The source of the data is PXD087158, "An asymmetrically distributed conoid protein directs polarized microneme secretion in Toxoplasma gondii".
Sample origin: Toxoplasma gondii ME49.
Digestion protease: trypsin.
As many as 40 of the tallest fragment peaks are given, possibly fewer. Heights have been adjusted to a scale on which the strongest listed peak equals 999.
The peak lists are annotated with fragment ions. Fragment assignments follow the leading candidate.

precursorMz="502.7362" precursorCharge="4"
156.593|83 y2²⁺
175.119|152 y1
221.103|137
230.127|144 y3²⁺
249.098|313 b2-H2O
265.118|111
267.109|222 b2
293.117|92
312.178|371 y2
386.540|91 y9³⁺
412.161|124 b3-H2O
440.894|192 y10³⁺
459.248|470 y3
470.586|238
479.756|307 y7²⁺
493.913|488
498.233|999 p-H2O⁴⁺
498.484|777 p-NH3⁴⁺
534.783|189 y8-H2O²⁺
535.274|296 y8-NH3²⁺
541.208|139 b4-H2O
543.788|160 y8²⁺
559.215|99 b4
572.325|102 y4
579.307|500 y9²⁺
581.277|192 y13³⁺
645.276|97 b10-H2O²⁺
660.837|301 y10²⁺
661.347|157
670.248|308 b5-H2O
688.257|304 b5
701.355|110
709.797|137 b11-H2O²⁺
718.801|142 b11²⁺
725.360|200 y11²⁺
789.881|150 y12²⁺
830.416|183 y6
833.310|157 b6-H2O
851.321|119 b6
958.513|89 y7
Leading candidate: EHYEEYAQKEELFHR [near certain, 99%]
Mods: none | Chemical formula: C90H126N24O29 | Calculated monoisotopic mass: 2006.9123 Da | Intensity explained: 86% | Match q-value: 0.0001 | Protein: Splicing factor Cactin (TGME49_244380, S8GPP8) | Position in protein: 146-160 | Organism: Toxoplasma gondii | Observed mass: 2006.916 Da